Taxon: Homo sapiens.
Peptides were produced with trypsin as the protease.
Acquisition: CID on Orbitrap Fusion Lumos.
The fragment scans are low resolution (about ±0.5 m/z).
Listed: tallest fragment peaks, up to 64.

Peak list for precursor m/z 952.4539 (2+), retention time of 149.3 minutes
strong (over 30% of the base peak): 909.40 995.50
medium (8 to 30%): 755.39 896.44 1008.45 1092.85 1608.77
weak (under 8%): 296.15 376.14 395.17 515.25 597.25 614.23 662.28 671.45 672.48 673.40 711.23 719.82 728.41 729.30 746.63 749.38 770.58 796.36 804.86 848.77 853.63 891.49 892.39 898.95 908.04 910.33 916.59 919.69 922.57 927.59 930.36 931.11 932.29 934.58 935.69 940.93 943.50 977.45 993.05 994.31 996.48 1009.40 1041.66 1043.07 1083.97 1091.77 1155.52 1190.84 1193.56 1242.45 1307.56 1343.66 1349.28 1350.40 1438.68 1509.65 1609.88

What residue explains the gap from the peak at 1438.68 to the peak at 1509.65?
The difference is 70.97, which corresponds to alanine (A), residue mass 71.04.

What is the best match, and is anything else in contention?
1. (+229.16)-DSETSFVPTNMAVNY, probability 0.99

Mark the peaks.
m/z 296.15: y2
m/z 395.17: y3
m/z 597.25: y5
m/z 662.28: b4
m/z 891.49: y8-H2O
m/z 892.39: y8-NH3
m/z 896.44: b6
m/z 909.40: y8
m/z 910.33: y8 iso1
m/z 995.50: b7
m/z 996.48: b7 iso1
m/z 1008.45: y9
m/z 1009.40: y9 iso1
m/z 1193.56: b9
m/z 1242.45: y11
m/z 1438.68: b11
m/z 1509.65: b12
m/z 1608.77: b13
m/z 1609.88: b13 iso1

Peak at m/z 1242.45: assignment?
The peak at m/z 1242.45 belongs to y11, i.e. the last 11 residues (SFVPTNMAVNY), charge 1+.

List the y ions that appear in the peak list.
y2, y3, y5, y8, y9 and y11.